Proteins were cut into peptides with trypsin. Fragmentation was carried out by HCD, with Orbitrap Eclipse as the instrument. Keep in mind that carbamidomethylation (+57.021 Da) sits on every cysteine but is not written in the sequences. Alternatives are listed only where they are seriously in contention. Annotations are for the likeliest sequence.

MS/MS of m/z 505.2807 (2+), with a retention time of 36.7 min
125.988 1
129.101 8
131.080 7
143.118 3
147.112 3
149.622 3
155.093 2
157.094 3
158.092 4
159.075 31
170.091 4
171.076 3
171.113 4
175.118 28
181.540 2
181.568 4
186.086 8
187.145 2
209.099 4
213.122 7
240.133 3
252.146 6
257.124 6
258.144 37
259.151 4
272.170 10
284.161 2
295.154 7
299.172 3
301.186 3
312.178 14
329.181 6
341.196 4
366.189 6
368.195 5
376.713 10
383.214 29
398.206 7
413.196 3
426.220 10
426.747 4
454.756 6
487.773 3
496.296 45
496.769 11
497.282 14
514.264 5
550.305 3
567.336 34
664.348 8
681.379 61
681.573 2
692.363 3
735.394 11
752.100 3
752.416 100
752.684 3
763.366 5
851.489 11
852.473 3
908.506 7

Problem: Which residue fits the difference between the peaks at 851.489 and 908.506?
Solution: Observed 57.017, residue mass 57.021, matched to glycine (G).

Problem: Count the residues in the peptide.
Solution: A total of 10 residues.

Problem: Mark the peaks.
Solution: 175.118 y(1), 312.178 y(2), 383.214 y(3), 496.296 y(4), 567.336 y(5), 681.379 y(6), 341.196 y(6)++, 752.416 y(7), 376.713 y(7)++, 851.489 y(8), 908.506 y(9), 454.756 y(9)++, 159.075 b(2), 258.144 b(3), 329.181 b(4), 514.264 b(6), 158.092 y(1)-NH3, 295.154 y(2)-NH3, 366.189 y(3)-NH3, 550.305 y(5)-NH3, 664.348 y(6)-NH3, 735.394 y(7)-NH3, 368.195 y(7)-NH3++, 240.133 b(3)-H2O, 131.080 a(2), 301.186 a(4), 496.769 prec-NH3++, 143.118 internal VA-CO, 171.113 internal VA, 186.086 internal AN, 257.124 internal ANA, 299.172 internal NAL

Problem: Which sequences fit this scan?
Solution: TGVANALAHR, near certain, 99%